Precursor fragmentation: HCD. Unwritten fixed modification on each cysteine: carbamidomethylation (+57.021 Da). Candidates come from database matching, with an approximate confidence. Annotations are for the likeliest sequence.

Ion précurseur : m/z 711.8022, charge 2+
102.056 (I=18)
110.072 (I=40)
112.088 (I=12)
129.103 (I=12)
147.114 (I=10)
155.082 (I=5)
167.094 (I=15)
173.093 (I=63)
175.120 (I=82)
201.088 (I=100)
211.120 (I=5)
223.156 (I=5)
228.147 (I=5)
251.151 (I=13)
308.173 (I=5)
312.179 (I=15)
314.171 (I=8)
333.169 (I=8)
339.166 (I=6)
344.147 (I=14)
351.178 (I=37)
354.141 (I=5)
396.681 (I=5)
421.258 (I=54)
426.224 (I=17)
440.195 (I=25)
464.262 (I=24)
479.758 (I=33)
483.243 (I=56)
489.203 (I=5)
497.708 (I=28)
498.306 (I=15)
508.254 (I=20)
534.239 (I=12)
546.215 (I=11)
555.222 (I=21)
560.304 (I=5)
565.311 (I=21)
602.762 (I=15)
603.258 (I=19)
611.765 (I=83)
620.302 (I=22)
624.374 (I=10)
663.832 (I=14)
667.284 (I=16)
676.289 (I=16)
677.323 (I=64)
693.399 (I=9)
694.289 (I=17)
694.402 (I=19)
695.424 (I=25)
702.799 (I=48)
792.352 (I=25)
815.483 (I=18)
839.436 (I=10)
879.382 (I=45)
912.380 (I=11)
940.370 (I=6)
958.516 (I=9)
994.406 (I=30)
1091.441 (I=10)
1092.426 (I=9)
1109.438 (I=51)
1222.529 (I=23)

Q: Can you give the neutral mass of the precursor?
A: Multiplying (m/z − 1.00728) by 2 gives a neutral mass of 1421.590 Da.

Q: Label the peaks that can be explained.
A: 201.088 b2, 611.765 y11^2+, 175.120 y1, 677.323 y6, 173.093 a2, 483.243 y4, 1109.438 y10, 702.799 parent-18^2+, 879.382 y8, 110.072 imm H, 994.406 y9, 497.708 y9^2+, 792.352 y7, 440.195 y8^2+, 1222.529 y11, 620.302 y5, 555.222 y10^2+, 603.258 y11-17^2+, 102.056 imm E, 426.224 y3, 667.284 y12-18^2+, 676.289 y12^2+, 602.762 y11-18^2+, 312.179 y2, 344.147 internal LDD, 112.088 imm R-17, 546.215 y10-18^2+, 1091.441 y10-18, 1092.426 y10-17, 314.171 b3, 940.370 b9, 339.166 y6^2+, 396.681 y7^2+, 489.203 y9-17^2+

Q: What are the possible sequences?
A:
1. AELDDSDGHGNHR (99%)

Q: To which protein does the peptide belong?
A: Solute carrier family 12 member 4 (SLC12A4, Q9UP95), residues 32 to 44.

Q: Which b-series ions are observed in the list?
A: b2, b3 and b9.